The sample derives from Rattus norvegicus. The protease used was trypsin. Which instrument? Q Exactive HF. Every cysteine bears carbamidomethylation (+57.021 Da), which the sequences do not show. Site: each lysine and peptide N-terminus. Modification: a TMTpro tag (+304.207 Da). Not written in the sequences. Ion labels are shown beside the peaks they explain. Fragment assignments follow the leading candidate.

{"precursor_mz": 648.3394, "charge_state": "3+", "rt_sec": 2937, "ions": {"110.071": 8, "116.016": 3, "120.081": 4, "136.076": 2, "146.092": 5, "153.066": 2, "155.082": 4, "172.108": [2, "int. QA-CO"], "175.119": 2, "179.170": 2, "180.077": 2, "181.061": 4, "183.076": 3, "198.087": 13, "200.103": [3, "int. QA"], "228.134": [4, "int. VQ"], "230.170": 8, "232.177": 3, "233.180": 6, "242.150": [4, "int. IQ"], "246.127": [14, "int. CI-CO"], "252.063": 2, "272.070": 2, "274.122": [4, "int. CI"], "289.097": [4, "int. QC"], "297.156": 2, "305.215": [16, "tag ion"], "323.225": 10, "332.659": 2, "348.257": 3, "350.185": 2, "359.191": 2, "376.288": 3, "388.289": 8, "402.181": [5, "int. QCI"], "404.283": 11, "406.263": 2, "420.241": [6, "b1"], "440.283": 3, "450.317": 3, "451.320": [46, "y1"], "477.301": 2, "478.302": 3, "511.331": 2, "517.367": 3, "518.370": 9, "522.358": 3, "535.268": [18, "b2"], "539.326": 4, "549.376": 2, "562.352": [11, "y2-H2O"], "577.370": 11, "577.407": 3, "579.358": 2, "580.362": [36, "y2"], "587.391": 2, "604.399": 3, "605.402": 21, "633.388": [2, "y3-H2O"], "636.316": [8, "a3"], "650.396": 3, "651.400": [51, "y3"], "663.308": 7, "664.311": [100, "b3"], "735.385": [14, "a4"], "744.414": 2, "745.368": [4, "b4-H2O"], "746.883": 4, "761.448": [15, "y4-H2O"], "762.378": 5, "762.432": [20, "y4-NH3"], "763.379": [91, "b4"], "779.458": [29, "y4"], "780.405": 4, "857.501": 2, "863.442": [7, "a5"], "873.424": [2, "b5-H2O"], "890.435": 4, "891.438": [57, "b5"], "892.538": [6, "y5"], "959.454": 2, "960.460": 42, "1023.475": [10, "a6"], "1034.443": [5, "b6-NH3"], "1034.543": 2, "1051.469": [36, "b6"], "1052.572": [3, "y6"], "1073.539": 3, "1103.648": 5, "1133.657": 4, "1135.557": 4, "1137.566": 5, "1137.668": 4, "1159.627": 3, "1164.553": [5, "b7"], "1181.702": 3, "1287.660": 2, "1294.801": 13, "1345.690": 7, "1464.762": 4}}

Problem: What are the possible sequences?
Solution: DDEVQCIQAEK - confident, 99%